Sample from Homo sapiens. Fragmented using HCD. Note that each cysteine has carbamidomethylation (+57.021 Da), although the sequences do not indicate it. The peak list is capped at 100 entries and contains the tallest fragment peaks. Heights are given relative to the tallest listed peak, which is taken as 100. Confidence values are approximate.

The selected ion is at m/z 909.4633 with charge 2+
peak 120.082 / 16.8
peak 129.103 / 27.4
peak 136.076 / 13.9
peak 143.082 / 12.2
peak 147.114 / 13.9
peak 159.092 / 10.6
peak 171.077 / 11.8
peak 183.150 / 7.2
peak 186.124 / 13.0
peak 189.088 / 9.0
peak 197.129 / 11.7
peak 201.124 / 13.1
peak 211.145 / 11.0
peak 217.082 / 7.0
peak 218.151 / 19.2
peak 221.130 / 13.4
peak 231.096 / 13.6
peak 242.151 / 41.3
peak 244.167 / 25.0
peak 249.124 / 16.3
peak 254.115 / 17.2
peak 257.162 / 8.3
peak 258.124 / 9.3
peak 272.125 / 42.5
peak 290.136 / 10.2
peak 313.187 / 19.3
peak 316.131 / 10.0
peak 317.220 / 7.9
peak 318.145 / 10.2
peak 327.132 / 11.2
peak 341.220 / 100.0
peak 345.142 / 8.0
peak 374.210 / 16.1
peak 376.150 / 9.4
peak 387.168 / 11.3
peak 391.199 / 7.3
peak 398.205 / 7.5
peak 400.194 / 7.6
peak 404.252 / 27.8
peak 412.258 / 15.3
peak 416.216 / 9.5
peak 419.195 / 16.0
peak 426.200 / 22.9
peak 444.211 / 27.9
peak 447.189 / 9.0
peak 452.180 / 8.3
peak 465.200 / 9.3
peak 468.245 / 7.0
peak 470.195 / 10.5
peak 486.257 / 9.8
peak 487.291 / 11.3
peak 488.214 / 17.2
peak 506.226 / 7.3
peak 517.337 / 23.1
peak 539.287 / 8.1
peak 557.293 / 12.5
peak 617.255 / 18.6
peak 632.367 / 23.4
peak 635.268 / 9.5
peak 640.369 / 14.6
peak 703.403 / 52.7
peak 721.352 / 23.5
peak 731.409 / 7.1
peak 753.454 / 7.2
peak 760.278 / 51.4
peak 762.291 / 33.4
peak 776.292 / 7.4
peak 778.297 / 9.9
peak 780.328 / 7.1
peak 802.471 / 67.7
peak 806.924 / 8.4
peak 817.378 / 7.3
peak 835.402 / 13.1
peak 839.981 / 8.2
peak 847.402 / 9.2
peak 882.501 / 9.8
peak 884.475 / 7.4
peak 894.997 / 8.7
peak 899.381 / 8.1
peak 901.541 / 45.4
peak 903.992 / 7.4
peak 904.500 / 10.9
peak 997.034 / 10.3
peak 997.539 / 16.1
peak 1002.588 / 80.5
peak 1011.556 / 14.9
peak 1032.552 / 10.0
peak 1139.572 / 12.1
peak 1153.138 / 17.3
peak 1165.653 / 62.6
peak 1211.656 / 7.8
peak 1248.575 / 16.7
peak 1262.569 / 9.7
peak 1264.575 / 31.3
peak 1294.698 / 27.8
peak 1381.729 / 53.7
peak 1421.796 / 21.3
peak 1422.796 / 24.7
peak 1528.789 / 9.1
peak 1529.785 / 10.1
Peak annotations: 147.114 y1+ +K, 218.151 y2+ +A, 317.220 y3+ +V, 404.252 y4+ +S, 517.337 y5+ +I, 632.367 y6+ +D, 703.403 y7+ +A, 802.471 y8+ +V, 901.541 y9+ +V, 1002.588 y10+ +T, 1165.653 y11+ +Y, 1294.698 y12+ +E, 1381.729 y13+ +S, 1528.789 y14+ +F, 189.088 b2+ +TS, 290.136 b3+ +T, 129.103 y1-H2O+, 201.124 y2-NH3+, 171.077 b2-H2O+, 272.125 b3-H2O+, 419.195 b4-H2O+, 506.226 b5-H2O+, 635.268 b6-H2O+, 899.381 b8-H2O+, 465.200 int(TFSE), 120.082 immonium F, 136.076 immonium Y, 1529.785 y14+ 13C
Best candidate: TSTFSEYTVVADISVAK
How sure: 0.99
Calculated monoisotopic mass: 1816.9095 Da; Intensity explained: 40%; Bond coverage: 15 of 16; Taxon: Homo sapiens; Precursor neutral mass: 1816.912 Da